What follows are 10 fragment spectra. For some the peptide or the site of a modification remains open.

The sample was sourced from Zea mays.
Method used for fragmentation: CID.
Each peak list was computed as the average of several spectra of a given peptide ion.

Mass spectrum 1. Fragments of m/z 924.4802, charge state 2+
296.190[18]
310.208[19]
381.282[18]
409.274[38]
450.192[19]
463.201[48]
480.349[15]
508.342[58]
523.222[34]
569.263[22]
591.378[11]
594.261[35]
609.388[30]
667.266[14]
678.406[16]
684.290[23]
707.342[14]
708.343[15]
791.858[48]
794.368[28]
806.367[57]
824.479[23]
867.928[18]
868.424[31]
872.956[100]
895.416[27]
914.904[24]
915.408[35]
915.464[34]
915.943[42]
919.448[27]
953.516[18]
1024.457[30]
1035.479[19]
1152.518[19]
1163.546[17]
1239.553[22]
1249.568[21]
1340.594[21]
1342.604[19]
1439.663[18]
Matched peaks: y4 at 523.22; y5 at 594.26; y6 at 707.34; y7 at 794.37; y8 at 895.42; y9 at 1024.46; y10 at 1152.52; y11 at 1239.55; y12 at 1340.59; y13 at 1439.66; y16++ at 867.93; b3 at 310.21; b4 at 409.27; b5 at 508.34; b6 at 609.39; b8 at 824.48; b9 at 953.52; b6-H2O at 591.38; b7-H2O at 678.41; a4 at 381.28; a5 at 480.35; precursor-H2O++ at 915.46; precursor-NH3++ at 915.94; internal PVV at 296.19; y16++ iso1 at 868.42
Putative peptide: LPVVVTSQETSLATSC[Carbamidomethyl]R
Estimated confidence: 99%
Monoisotopic mass: 1846.9459 Da

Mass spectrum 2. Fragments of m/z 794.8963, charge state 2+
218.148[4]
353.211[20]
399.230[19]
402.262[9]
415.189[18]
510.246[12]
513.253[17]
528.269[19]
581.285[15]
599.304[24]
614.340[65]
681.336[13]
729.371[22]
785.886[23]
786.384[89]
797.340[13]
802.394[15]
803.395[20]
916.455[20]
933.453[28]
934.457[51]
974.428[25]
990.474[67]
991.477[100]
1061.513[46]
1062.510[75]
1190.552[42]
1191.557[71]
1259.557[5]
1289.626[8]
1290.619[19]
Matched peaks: y2 at 218.15; y4 at 402.26; y6 at 614.34; y7 at 729.37; y8 at 786.38; y9 at 933.45; y10 at 990.47; y11 at 1061.51; y12 at 1190.55; y13 at 1289.63; b4 at 399.23; b5 at 528.27; b6 at 599.30; b8 at 803.40; y9-NH3 at 916.46; b5-H2O at 510.25; b6-H2O at 581.29; precursor-H2O++ at 785.89
Putative peptide: LN[Deamidated]AVEAGFGDPDAIAK
Estimated confidence: 99%
Monoisotopic mass: 1587.7781 Da

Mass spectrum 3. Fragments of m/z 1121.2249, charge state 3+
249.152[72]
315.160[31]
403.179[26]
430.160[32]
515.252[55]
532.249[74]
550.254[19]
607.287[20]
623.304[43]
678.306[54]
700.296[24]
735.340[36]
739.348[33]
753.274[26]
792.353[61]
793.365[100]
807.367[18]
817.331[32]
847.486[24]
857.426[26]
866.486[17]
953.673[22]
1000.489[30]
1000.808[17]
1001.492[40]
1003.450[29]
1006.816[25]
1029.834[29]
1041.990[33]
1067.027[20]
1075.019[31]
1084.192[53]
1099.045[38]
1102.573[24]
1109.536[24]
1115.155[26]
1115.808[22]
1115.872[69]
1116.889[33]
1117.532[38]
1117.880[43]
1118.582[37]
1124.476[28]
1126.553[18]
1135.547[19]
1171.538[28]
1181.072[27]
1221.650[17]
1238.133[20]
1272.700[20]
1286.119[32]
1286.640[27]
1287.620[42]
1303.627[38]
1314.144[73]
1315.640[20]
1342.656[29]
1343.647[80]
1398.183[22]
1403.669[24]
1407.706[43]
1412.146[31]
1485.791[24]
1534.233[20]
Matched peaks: y6 at 623.30; y18++ at 1003.45; y24++ at 1314.14; y25++ at 1342.66; b4 at 550.25; b5 at 678.31; b6 at 735.34; b7 at 792.35; y21-H2O++ at 1171.54; y26-NH3++ at 1398.18; y28-H2O++ at 1534.23; b4-H2O at 532.25; a2 at 249.15
Putative peptide: LYSWQGGPIILQQIENEYGNIQGHYGQAGK
Estimated confidence: 60%

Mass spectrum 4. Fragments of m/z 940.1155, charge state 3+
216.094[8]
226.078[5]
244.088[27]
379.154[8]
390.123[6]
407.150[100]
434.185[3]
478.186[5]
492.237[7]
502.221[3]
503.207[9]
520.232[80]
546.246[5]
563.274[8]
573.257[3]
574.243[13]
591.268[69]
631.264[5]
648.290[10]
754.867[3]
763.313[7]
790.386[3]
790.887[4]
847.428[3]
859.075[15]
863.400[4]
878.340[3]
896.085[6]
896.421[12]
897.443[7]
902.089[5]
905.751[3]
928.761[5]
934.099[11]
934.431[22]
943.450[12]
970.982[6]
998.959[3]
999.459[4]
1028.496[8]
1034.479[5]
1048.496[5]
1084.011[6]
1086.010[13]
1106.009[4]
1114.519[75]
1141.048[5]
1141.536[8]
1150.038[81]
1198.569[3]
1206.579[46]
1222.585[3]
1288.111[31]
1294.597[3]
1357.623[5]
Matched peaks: y8 at 943.45; y13++ at 754.87; y14++ at 790.39; y16++ at 897.44; y17++ at 970.98; y18++ at 1028.50; y19++ at 1086.01; y20++ at 1114.52; y21++ at 1150.04; y22++ at 1206.58; y23++ at 1288.11; y23+++ at 859.08; y24+++ at 902.09; b2 at 244.09; b3 at 407.15; b4 at 520.23; b5 at 591.27; b6 at 648.29; b7 at 763.31; b8 at 878.34; y20-NH3++ at 1106.01; b2-H2O at 226.08; b3-NH3 at 390.12; b4-H2O at 502.22; b4-NH3 at 503.21; b5-H2O at 573.26; b5-NH3 at 574.24; b6-NH3 at 631.26; a2 at 216.09; a3 at 379.15; a4 at 492.24; a5 at 563.27; precursor-H2O+++ at 934.10; precursor-NH3+++ at 934.43; y14++ iso1 at 790.89
Putative peptide: NEYLAGDDFTLADLSHLPNSHYIVN
Estimated confidence: 90%
Monoisotopic mass: 2817.3246 Da

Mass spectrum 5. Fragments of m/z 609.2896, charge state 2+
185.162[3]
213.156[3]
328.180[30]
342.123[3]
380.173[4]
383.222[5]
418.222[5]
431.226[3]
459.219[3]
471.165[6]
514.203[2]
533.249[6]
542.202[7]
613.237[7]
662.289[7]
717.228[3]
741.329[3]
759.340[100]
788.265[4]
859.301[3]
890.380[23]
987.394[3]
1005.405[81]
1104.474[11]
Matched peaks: y4 at 418.22; y5 at 533.25; y6 at 662.29; y7 at 759.34; y7++ at 380.17; y8 at 890.38; y9 at 1005.41; y10 at 1104.47; b2 at 213.16; b3 at 328.18; b4 at 459.22; y7-H2O at 741.33; y9-H2O at 987.39; a2 at 185.16; a4 at 431.23; internal PED at 342.12; internal PEDE at 471.17; internal PEDEA at 542.20; internal PEDEAA at 613.24
Putative peptide: LVDMPEDEAAK
Estimated confidence: 99%
Monoisotopic mass: 1216.5646 Da

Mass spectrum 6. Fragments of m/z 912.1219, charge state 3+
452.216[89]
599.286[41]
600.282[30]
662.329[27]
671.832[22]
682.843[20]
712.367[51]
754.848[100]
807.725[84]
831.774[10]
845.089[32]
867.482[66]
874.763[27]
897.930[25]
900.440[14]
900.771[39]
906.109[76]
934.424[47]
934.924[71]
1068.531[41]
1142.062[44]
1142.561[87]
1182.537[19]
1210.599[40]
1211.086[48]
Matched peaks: y7 at 867.48; y16++ at 897.93; y19++ at 1068.53; y20++ at 1142.06; y21++ at 1210.60; y22+++ at 845.09; b4 at 452.22; b5 at 599.29; b6 at 712.37; b14++ at 754.85; b17++ at 934.42; b11-NH3 at 1182.54; precursor-H2O+++ at 906.11; b5 iso1 at 600.28; b17++ iso1 at 934.92; y20++ iso1 at 1142.56; y21++ iso1 at 1211.09
Putative peptide: NSLHFIIDTASGDHPFDPYFSLLK
Estimated confidence: 90%
Monoisotopic mass: 2733.3439 Da

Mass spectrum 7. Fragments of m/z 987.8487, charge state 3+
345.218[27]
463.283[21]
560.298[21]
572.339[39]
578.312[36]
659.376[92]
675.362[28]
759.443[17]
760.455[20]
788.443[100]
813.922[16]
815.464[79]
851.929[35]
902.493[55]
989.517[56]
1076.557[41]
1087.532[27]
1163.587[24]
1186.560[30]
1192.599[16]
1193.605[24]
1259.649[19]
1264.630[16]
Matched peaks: y3 at 345.22; y6 at 572.34; y7 at 659.38; y9 at 815.46; y10 at 902.49; y11 at 989.52; y12 at 1076.56; y13 at 1163.59; y14 at 1264.63; y20++ at 851.93; y24++ at 1087.53; y26++ at 1192.60; b5 at 578.31; b6 at 675.36; b7 at 788.44; b11 at 1259.65; b5-H2O at 560.30; a7 at 760.46
Putative peptide: LTLYSPLPWSTPAAAGATSSSSGVSGAVIGR
Estimated confidence: 90%
Monoisotopic mass: 2960.5244 Da

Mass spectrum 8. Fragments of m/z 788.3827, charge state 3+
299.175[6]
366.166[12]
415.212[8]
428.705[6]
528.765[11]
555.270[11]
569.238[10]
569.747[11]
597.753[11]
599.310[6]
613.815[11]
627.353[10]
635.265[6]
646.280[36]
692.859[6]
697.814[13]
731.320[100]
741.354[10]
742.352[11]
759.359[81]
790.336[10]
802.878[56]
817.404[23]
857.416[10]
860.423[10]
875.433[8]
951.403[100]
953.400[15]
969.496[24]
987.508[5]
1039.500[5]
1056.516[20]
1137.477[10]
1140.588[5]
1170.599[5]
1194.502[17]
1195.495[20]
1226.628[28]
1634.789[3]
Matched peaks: y6 at 731.32; y6++ at 366.17; y8 at 951.40; y9 at 1137.48; y9++ at 569.24; y10 at 1194.50; y10++ at 597.75; y12++ at 697.81; y14++ at 802.88; b4 at 415.21; b6 at 646.28; b7 at 759.36; b9 at 969.50; b10 at 1056.52; b12 at 1226.63; b7-H2O at 741.35; y9++ iso1 at 569.75; y10 iso1 at 1195.50
Putative peptide: LSDVAC[Carbamidomethyl]LPISLGWYGPSEENR
Estimated confidence: 90%
Monoisotopic mass: 2362.1263 Da

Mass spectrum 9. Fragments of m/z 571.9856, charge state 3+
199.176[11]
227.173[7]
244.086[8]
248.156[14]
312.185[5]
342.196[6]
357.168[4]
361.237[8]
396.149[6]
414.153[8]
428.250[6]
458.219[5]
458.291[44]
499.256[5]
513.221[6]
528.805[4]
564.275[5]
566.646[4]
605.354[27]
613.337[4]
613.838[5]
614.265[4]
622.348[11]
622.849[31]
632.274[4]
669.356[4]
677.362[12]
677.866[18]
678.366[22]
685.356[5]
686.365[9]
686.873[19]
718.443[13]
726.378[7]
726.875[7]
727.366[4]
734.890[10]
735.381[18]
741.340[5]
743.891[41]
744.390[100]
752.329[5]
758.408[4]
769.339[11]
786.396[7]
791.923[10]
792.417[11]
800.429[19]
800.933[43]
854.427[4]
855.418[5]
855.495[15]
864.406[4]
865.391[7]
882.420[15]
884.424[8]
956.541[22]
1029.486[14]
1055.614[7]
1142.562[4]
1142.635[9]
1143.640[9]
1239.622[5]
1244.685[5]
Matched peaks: y2 at 248.16; y3 at 361.24; y4 at 458.29; y5 at 605.35; y6 at 718.44; y7 at 855.50; y7++ at 428.25; y8 at 956.54; y9 at 1055.61; y10 at 1142.64; y11++ at 622.35; y12++ at 686.87; y13++ at 744.39; y14++ at 800.93; b2 at 227.17; b3 at 342.20; b12++ at 677.36; y11-H2O++ at 613.34; y11-NH3++ at 613.84; y12-H2O++ at 677.87; y12-NH3++ at 678.37; y13-H2O++ at 735.38; y14-H2O++ at 791.92; y14-NH3++ at 792.42; b7-NH3 at 741.34; b11-NH3 at 1239.62; a2 at 199.18; internal PIT at 312.19; internal THLF at 499.26; y10 iso1 at 1143.64
Putative peptide: LLDQ[Deamidated]TSVTHLFPITK
Estimated confidence: 99%
Monoisotopic mass: 1712.9349 Da

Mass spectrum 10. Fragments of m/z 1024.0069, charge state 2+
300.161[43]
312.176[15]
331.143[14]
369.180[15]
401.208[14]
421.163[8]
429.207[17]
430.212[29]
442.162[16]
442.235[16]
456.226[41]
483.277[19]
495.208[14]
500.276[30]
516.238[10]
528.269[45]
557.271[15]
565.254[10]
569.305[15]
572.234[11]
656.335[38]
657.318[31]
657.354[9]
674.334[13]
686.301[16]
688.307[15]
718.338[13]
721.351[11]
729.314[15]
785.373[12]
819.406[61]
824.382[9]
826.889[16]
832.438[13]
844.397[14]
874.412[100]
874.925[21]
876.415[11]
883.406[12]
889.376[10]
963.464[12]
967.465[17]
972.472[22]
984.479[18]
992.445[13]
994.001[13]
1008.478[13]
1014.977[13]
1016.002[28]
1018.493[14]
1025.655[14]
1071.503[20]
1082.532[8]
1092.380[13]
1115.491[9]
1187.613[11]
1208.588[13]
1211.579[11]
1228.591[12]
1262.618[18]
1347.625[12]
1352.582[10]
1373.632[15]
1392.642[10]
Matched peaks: y2 at 312.18; y4 at 456.23; y5 at 569.31; y6 at 656.34; y7 at 819.41; y11 at 1262.62; y15++ at 874.41; y16++ at 967.47; b2 at 300.16; b3 at 429.21; b4 at 528.27; b5 at 657.32; b6 at 785.37; b9 at 1115.49; b10 at 1228.59; y10-H2O at 1187.61; b7-H2O at 824.38; b10-NH3 at 1211.58; b11-H2O at 1373.63; a3 at 401.21; a4 at 500.28; precursor-H2O++ at 1014.98; internal GC[Carbamidomethyl]L at 331.14; y15++ iso1 at 874.93
Putative peptide: LWEVEQGC[Carbamidomethyl]LLYSLSGHR
Estimated confidence: 99%
Monoisotopic mass: 2045.9993 Da